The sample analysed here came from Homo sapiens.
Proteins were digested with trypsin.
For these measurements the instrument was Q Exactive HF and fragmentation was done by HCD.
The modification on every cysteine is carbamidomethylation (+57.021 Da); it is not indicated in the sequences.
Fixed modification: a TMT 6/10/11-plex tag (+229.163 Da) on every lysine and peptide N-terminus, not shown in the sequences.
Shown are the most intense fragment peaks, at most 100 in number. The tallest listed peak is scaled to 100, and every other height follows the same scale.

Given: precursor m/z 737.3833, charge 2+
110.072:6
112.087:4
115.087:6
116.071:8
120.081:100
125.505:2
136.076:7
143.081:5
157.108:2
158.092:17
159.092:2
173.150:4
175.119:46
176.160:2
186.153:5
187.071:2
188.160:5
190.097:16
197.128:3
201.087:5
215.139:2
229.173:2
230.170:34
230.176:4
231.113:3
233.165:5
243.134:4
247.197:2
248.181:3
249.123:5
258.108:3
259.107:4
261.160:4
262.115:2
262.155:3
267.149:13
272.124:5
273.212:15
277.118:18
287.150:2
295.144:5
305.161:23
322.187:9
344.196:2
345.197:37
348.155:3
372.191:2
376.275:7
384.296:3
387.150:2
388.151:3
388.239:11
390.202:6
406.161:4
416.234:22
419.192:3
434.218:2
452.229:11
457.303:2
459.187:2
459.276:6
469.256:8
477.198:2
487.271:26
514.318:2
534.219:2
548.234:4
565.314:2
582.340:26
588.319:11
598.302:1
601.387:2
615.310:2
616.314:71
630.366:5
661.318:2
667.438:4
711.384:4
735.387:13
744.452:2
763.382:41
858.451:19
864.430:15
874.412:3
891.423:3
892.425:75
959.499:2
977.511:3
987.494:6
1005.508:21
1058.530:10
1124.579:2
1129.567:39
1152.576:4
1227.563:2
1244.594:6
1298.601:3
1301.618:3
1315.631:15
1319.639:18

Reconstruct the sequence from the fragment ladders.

For precursor m/z 737.3833 and charge 2+: neutral mass 1472.752 Da.

Take water plus a proton (19.018) as the start and read the y series from the C-terminus:
y1 175.119: +156.101 = R
y2 322.187: +147.068 = F
y3 469.256: +147.069 = F
y4 582.340: +113.084 = L/I
y5 711.384: +129.044 = E
y6 858.451: +147.067 = F
y7 987.494: +129.043 = E
y8 1058.530: +71.036 = A
y9 1129.567: +71.037 = A
How far from the last y ion to MH+? 344.19 = D with the terminal +229.16

The b series is read from the N-terminus and starts from a proton (1.007):
b1 345.197: +344.190 = D with the terminal +229.16
b2 416.234: +71.037 = A
b3 487.271: +71.037 = A
b4 616.314: +129.043 = E
b5 763.382: +147.068 = F
b6 892.425: +129.043 = E
b7 1005.508: +113.083 = L/I
b8 1152.576: +147.068 = F
The whole peptide (MH+ - H2O) lies 303.17 above the last b ion, matching tentatively F + R, order unknown

Match = DAAEFELFFR, mass (calc.) = 1472.750 Da. These steps cannot tell L from I.

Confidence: almost certain
Assignments:
| m/z | ion |
|---|---|
| 112.09 | R-NH3 immonium |
| 115.09 | internal AA-CO |
| 120.08 | F immonium |
| 143.08 | internal AA |
| 157.11 | y1-H2O |
| 158.09 | y1-NH3 |
| 175.12 | y1 |
| 201.09 | internal AE |
| 215.14 | internal EL-CO |
| 230.17 | cleaved tag |
| 233.17 | internal LF-CO |
| 243.13 | internal EL |
| 249.12 | internal EF-CO |
| 259.11 | internal EF-H2O |
| 261.16 | internal LF |
| 267.15 | internal FF-CO |
| 272.12 | internal AAE |
| 277.12 | internal EF |
| 295.14 | internal FF |
| 305.16 | y2-NH3 |
| 322.19 | y2 |
| 345.20 | b1 |
| 348.16 | internal AEF |
| 372.19 | internal FEL-H2O |
| 388.15 | internal EFE-H2O |
| 388.24 | a2 |
| 390.20 | internal FEL |
| 406.16 | internal EFE |
| 416.23 | b2 |
| 419.19 | internal AAEF |
| 452.23 | y3-NH3 |
| 459.28 | a3 |
| 469.26 | y3 |
| 477.20 | internal AEFE |
| 487.27 | b3 |
| 565.31 | y4-NH3 |
| 582.34 | y4 |
| 588.32 | a4 |
| 598.30 | b4-H2O |
| 616.31 | b4 |
| 711.38 | y5 |
| 735.39 | a5 |
| 763.38 | b5 |
| 858.45 | y6 |
| 864.43 | a6 |
| 874.41 | b6-H2O |
| 892.43 | b6 |
| 977.51 | a7 |
| 987.49 | y7 |
| 1005.51 | b7 |
| 1058.53 | y8 |
| 1124.58 | a8 |
| 1129.57 | y9 |
| 1152.58 | b8 |